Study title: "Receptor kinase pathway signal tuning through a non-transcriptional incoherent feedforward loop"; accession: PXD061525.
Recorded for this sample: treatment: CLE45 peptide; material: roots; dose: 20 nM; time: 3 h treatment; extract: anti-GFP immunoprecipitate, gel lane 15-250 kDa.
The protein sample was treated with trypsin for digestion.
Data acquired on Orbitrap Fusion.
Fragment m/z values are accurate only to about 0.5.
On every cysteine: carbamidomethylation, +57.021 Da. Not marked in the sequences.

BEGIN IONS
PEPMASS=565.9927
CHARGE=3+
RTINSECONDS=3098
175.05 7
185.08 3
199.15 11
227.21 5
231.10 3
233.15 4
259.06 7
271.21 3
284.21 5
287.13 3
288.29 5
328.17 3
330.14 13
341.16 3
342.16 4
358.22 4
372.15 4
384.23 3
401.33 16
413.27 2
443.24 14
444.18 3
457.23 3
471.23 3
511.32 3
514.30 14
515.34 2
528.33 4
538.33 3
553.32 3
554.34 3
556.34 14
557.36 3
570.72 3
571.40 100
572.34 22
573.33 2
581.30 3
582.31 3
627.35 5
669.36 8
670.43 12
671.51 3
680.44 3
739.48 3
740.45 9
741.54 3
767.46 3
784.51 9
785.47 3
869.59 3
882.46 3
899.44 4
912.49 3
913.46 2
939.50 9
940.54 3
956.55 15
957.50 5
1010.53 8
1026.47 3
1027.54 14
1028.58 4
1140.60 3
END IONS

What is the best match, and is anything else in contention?
LNNLTLDELLVSPVR [0.95]

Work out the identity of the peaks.
175.05 y1, 342.16 b3, 528.33 a5, 538.33 b5-H2O, 556.34 b5, 669.36 b6, 670.43 y6, 671.51 y6 iso1, 784.51 b7, 785.47 b7 iso1, 912.49 y8, 1010.53 y9-NH3, 1026.47 b9, 1027.54 y9, 1028.58 y9 iso1, 1140.60 y10

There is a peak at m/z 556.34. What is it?
m/z 556.34 is due to b5, that is, the first 5 residues (LNNLT), charge 1+.

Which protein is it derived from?
En/Spm transposon-like protein (Q9LHP8), residues 110 to 124.

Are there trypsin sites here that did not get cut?
No site was missed.

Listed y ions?
y1, y6, y8, y9 and y10.